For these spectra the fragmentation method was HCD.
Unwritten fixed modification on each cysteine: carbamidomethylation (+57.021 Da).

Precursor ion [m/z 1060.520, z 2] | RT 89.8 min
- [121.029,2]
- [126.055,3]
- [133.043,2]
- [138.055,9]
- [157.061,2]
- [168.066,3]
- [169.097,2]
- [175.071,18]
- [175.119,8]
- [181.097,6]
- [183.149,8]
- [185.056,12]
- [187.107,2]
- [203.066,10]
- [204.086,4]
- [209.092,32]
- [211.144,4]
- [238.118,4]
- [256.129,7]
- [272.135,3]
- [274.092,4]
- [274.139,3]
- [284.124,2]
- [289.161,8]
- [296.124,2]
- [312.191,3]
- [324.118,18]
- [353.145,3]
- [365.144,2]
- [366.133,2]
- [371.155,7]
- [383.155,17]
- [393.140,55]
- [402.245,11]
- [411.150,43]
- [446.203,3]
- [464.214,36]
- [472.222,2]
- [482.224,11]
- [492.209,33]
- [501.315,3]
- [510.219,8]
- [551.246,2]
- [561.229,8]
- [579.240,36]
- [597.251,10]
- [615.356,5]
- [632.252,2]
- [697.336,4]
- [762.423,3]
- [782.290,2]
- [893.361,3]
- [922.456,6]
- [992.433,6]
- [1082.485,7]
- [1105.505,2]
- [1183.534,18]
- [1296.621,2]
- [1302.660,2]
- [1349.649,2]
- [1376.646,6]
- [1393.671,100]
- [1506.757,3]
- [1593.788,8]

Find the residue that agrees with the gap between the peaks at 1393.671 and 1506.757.
For a gap of 113.086, the match is leucine or isoleucine (L/I), with residue mass 113.084.

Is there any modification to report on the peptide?
The answer is no.

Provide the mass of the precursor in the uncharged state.
2119.025 Da, the result of (m/z minus 1.00728) times 2.

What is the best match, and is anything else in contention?
QPDSVSIPITCCFNVINR
Match probability: 99%

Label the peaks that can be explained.
133.043 imm C(cam); 169.097 int. SV-H2O; 175.071 int. DS-CO; 175.119 y1; 183.149 int. IP-CO; 185.056 int. DS-H2O; 187.107 int. SV; 203.066 int. DS; 209.092 b2-NH3; 211.144 int. IP; 256.129 int. SVS-H2O; 272.135 y2-NH3; 274.139 int. SVS; 289.161 y2; 312.191 int. PIT; 324.118 b3-NH3; 402.245 y3; 411.150 b4-NH3; 472.222 int. PITC; 501.315 y4; 510.219 b5-NH3; 597.251 b6-NH3; 615.356 y5; 632.252 int. PITCC; 697.336 y11(2+); 762.423 y6; 922.456 y7; 1082.485 y8; 1183.534 y9; 1296.621 y10; 1376.646 y11-NH3; 1393.671 y11; 1506.757 y12; 1593.788 y13

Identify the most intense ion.
For m/z 1393.671, the assignment is y11: the last 11 residues (PITCCFNVINR), charge 1+.

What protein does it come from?
C-C motif chemokine 8 (CCL8, P80075), residues 24 to 41.

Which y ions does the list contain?
y1, y2, y3, y4, y5, y6, y7, y8, y9, y10, y11, y12 and y13.